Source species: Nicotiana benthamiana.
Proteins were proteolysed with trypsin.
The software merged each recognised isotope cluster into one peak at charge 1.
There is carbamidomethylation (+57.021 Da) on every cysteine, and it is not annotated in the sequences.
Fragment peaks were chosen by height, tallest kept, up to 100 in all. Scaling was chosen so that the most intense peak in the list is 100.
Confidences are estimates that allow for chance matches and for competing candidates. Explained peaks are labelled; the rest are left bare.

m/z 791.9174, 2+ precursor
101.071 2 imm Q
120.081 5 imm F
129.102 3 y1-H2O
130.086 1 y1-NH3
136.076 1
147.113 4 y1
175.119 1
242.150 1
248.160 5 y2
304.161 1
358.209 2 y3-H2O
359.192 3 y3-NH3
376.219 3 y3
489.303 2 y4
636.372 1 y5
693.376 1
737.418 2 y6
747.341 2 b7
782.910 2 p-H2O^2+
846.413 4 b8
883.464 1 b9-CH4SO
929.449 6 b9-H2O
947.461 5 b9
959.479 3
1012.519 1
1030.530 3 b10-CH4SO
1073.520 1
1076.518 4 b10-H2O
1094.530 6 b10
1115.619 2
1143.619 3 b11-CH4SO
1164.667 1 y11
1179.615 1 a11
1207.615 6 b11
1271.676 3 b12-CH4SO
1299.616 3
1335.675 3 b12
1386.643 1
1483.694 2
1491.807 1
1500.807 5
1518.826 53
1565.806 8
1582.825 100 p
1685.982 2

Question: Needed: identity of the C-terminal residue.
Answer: Lysine (K)

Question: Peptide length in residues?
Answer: Residues: 14.

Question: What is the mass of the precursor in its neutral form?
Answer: The m/z less the proton mass (1.00728), all multiplied by 2, is 1581.820 Da.

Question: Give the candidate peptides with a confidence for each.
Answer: RM[+15.9949]DASGLVTFLQTK (prob. 99%)

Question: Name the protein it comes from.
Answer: FRIGIDA-like protein (LOC104217606, A0A1U7VML4, Nicotiana sylvestris), residues 126 to 139; it is shared, with other genes numbering 1.

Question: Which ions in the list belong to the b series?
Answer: b7, b8, b9, b10, b11 and b12.